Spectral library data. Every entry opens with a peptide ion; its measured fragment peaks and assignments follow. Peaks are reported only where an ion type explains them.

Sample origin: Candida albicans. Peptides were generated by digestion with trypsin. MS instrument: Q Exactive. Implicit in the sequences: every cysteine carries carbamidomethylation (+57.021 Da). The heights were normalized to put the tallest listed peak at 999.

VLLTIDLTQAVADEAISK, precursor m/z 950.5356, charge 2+
147.112 [70] <y1>
185.165 [259] <a2>
187.144 [101] <int. LT-CO>
201.123 [118] <int. IS>
213.160 [445] <b2>
215.139 [163] <int. LT>
227.175 [64] <int. LL>
234.145 [134] <y2>
326.245 [177] <b3>
330.167 [111] <int. TID>
387.150 [69] <int. ADEA>
409.284 [255] <b4-H2O>
418.266 [106] <y4>
427.293 [144] <b4>
547.308 [151] <y5>
662.334 [116] <y6>
733.372 [284] <y7>
832.450 [284] <y8>
903.480 [540] <y9>
1031.554 [139] <y10>
1132.583 [566] <y11>
1360.697 [999] <y13>
1473.788 [175] <y14>
1574.813 [207] <y15>
Confidence in the match: very strong

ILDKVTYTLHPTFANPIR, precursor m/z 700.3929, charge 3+
173.128 [58] <int. VT-CO>
175.118 [58] <y1>
199.181 [101] <a2>
201.124 [41] <int. VT>
227.176 [44] <b2>
342.205 [28] <b3>
385.256 [23] <y3>
458.255 [36] <y8(2+)>
499.302 [22] <y4>
551.349 [24] <b5-H2O>
570.346 [28] <y5>
715.388 [34] <y12(2+)>
717.402 [64] <y6>
818.454 [93] <y7>
870.486 [47] <y15-H2O(2+)>
915.504 [999] <y8>
936.991 [40] <y16(2+)>
1047.606 [41] <b9>
1052.563 [164] <y9>
1266.686 [47] <y11>
1530.814 [196] <y13>
Confidence in the match: very strong

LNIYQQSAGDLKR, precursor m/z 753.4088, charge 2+
159.076 [53] <int. SA>
175.119 [122] <y1>
211.109 [78] <b2-NH3>
228.134 [747] <b2>
292.128 [65] <int. YQ>
341.219 [176] <b3>
416.301 [222] <y3>
588.352 [97] <y5>
688.349 [106] <y12-NH3(2+)>
746.416 [411] <y7>
874.476 [670] <y8>
985.504 [159] <y9-NH3>
1002.527 [431] <y9>
1165.598 [999] <y10>
1278.683 [145] <y11>
1505.805 [425] <parent>
Confidence in the match: very strong

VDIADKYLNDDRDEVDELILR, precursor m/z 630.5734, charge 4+
136.076 [237] <immonium Y>
175.120 [208] <y1>
187.109 [94] <a2>
201.124 [206] <int. DI-CO>
215.103 [107] <b2>
229.119 [74] <int. DI>
288.204 [54] <y2>
300.157 [63] <int. DIA>
401.289 [81] <y3>
514.372 [101] <y4>
643.414 [127] <y5>
731.369 [65] <y18(3+)>
758.439 [70] <y6>
805.404 [45] <b7>
857.512 [57] <y7>
939.469 [71] <y15(2+)>
1372.713 [406] <y11>
1601.779 [332] <y13>
1714.857 [519] <y14>
1877.931 [999] <y15>
2006.022 [273] <y16>
2121.059 [261] <y17>
2192.110 [182] <y18>
Confidence in the match: very strong

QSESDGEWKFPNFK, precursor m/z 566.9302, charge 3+
120.081 [467] <immonium F>
129.102 [696] <y1-H2O>
130.087 [125] <y1-NH3>
147.113 [196] <y1>
159.092 [242] <immonium W>
187.072 [75] <int. GE>
198.088 [78] <b2-H2O>
199.072 [159] <b2-NH3>
212.104 [87] <int. PN>
217.082 [85] <int. SE>
294.183 [92] <y2>
408.228 [128] <y3>
475.257 [85] <y7-NH3(2+)>
505.276 [564] <y4>
529.191 [86] <b5-H2O>
652.344 [618] <y5>
715.259 [182] <b7-H2O>
780.445 [117] <y6>
785.866 [109] <y13(2+)>
966.528 [103] <y7>
1135.569 [999] <y9-NH3>
1354.662 [340] <y11>
Confidence in the match: very strong